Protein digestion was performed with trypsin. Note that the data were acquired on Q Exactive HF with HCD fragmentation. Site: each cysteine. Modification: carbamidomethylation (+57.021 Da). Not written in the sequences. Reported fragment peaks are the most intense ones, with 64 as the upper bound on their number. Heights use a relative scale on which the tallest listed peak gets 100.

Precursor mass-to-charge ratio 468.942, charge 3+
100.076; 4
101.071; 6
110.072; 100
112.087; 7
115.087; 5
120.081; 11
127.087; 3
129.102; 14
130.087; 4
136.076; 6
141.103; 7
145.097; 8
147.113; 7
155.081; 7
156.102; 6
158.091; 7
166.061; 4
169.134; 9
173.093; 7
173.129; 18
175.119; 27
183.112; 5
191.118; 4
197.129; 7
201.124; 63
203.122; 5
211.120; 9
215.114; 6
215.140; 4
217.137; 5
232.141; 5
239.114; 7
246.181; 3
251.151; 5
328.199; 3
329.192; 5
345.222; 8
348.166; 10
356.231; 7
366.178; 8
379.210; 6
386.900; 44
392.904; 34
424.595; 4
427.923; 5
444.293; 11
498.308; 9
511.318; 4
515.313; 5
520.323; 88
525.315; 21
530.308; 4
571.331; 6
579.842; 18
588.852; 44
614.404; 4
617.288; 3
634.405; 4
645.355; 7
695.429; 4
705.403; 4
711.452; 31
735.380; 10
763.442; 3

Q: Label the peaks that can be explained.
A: y1 (175.12); y2 (232.14); y3 (345.22); y4 (444.29); y6 (614.40); y7 (711.45); y7^2 (356.23); y10^2 (520.32); y11^2 (588.85); y11^3 (392.90); b3 (366.18); y1-NH3 (158.09); y2-NH3 (215.11); y3-NH3 (328.20); y10-H2O^2 (511.32); y11-H2O^2 (579.84); b3-H2O (348.17); a2 (201.12); internal PG-CO (127.09); internal TA-CO (145.10); internal PG (155.08); internal TA (173.09); internal HT-CO (211.12); internal HT (239.11); internal IH (251.15); internal TAR (329.19); immonium H (110.07); immonium R-NH3 (112.09)

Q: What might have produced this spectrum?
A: DIHTARPGIVIGR [99%]